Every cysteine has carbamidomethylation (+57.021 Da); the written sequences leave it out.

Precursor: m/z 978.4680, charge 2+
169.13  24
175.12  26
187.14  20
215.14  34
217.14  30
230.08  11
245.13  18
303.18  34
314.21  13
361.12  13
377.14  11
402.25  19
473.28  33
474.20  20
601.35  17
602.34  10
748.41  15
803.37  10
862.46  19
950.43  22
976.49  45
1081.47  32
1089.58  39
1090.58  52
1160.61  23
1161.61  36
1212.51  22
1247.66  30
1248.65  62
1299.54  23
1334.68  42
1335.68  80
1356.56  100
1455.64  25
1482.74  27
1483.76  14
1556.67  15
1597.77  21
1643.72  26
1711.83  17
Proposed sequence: no confident match

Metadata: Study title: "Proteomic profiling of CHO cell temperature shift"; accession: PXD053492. The analysed material came from Cricetulus griseus. Conditions of this sample: strain: CHO-K1 (monoclonal antibody producing); material: cells; medium: SFM-II; treatment: temperature shift to 31 °C. The enzyme used for digestion was trypsin. Fragment spectra were generated by HCD and measured on Orbitrap Eclipse.